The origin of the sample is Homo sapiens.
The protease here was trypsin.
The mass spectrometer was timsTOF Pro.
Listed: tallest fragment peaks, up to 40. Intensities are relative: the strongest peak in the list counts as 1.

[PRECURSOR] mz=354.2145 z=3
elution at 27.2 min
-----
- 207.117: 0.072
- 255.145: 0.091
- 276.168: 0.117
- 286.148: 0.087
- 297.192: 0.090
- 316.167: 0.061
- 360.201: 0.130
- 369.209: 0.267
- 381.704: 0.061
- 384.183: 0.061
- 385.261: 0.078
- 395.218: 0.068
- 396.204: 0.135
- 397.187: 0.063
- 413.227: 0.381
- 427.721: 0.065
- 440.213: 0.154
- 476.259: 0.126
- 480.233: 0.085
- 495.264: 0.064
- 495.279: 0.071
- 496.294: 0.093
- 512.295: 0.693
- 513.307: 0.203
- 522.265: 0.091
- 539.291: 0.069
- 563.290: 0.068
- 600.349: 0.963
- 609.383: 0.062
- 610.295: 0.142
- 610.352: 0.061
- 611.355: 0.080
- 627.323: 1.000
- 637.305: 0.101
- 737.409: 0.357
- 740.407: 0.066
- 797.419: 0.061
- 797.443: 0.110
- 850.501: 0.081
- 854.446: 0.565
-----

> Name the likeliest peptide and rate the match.
1) LPLHSQIPR (confident, 99%)

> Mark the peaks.
255.15 [y2-NH3], 360.20 [y6-H2O²⁺], 369.21 [y6²⁺], 385.26 [y3], 496.29 [y4-NH3], 513.31 [y4], 600.35 [y5], 737.41 [y6], 850.50 [y7]

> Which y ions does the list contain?
y3, y4, y5, y6 and y7.

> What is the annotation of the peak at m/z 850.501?
The peak at m/z 850.501 comes from y7, that is, the last 7 residues (LHSQIPR), charge 1+.

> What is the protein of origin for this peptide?
ATP-dependent RNA helicase A (DHX9, Q08211), residues 684 to 692.